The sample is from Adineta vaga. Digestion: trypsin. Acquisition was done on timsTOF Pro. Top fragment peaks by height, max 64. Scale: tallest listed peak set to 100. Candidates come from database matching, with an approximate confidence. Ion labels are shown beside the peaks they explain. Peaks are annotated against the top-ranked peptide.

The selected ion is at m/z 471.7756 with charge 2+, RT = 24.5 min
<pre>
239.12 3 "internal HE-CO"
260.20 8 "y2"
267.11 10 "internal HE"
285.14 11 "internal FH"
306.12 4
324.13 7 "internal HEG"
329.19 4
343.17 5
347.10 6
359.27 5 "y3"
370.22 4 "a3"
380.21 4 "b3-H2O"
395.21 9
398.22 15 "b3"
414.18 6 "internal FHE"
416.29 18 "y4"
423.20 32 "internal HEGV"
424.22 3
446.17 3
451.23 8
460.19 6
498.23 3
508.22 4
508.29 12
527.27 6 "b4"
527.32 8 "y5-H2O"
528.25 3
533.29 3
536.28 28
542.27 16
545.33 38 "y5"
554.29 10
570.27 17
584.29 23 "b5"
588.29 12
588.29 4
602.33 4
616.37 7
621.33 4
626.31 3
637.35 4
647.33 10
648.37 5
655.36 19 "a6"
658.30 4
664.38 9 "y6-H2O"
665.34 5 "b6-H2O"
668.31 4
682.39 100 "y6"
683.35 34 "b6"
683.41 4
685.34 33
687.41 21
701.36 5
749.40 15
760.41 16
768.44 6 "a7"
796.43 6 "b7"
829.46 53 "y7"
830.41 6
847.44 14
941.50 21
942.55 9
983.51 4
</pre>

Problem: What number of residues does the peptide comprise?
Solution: Residues: 8.

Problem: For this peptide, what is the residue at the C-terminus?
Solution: That is lysine (K).

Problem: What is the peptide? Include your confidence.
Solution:
- LFHEGVLK (firm)

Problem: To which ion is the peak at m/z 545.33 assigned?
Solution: m/z 545.33 is y5: the last 5 residues (EGVLK), charge 1+.

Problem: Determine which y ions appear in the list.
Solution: y2, y3, y4, y5, y6 and y7.